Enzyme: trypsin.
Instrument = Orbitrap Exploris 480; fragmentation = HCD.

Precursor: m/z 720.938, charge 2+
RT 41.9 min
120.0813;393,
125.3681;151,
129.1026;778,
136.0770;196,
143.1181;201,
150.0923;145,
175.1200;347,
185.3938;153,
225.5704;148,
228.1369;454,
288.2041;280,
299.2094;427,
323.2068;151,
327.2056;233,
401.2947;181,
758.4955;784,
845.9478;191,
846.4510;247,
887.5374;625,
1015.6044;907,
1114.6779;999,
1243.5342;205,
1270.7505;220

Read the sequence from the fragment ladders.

Precursor m/z 720.938 at 2+ works out to 1439.861 Da neutral mass.

y series, read from the C-terminus, starting from water plus a proton (19.018):
y1 175.1200: +156.1022 = R
y2 288.2041: +113.0841 = L/I
y3 401.2947: +113.0906 = L/I
y 758.4955: +357.2008 = residues not identified by this step
y 887.5374: +129.0419 = E
y 1015.6044: +128.0670 = Q
y 1114.6779: +99.0735 = V
y 1270.7505: +156.0726 = a gap that could be G + V
From: last y ion; to: whole peptide (MH+); difference: 170.12 = a gap that could be A + V, or G + L/I

b ions read from the N-terminal end; the starting point is a proton (1.007):
b 228.1369: +227.1296 = a gap that could be A + R, or L/I + N, or Q + V
b 327.2056: +99.0687 = V

b 228.1369 plus y 1270.7505 differs from the neutral mass plus two protons by 57.01 = G

Putting the steps together: {170.12}GVVQE{357.2008}LLR. This is not a full sequence. L = Leu or Ile.

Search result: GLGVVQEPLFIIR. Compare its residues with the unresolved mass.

170.12 = GL (calculated 170.106)
357.2008 = PLF (calculated 357.205)
Peptide mass: 1439.850 Da (calculated).

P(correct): 99%
Fragment matches: y9 1114.6779, y8 1015.6044, y6 758.4955, y7 887.5374, b3 228.1369, a4 299.2094, imm(F) 120.0813, y1 175.1200, y2 288.2041, b4 327.2056, y11 1270.7505, a2 143.1181, y3 401.2947